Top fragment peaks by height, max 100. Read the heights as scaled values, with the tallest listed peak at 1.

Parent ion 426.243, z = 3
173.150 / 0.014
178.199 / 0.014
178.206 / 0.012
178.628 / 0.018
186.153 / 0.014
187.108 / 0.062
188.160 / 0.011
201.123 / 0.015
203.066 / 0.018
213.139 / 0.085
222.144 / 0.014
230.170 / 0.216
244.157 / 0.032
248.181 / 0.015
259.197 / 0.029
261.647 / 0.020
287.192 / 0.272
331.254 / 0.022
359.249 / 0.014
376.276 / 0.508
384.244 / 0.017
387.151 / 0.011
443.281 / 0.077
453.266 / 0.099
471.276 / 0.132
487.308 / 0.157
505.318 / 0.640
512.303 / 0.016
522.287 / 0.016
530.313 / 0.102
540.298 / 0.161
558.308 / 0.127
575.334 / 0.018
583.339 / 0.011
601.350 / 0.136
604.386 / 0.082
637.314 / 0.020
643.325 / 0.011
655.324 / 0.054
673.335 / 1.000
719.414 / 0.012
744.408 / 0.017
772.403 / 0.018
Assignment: [+229.1629]-GPSSDVEK[+229.1629] (prob. 99%)
Modified residues: a TMT 6/10/11-plex tag on the N-terminus and a TMT 6/10/11-plex tag on K8
Calculated monoisotopic mass: 1275.7076 Da
Explained intensity: 87%
Source protein: Vigilin (Hdlbp, Q8VDJ3)
Precursor neutral mass: 1275.707 Da
Order taken from the database: none
Assignments: y1 at 376.28, y2 at 505.32, y3 at 604.39, y4 at 719.41, b1 at 287.19, b2 at 384.24, b3 at 471.28, b4 at 558.31, b5 at 673.34, b6 at 772.40, y1-17 at 359.25, y2-18 at 487.31, y2-18^2+ at 244.16, b3-18 at 453.27, b4-18 at 540.30, b5-18 at 655.32, a1 at 259.20, a3 at 443.28, a4 at 530.31, a6 at 744.41, int. SD at 203.07, int. PSSD at 387.15, cleaved tag at 230.17

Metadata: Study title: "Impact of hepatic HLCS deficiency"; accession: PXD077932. The material is from Mus musculus. Sample conditions: run type: fraction series; material: liver; genotype: Hlcs floxed; time: 24 h fasted; tmt mix: eGFP-injected control and iCre-injected Hlcs liver knockout; fraction: 19. Peptides were produced with trypsin as the protease. Note that the data were acquired on Orbitrap Fusion Lumos with HCD fragmentation.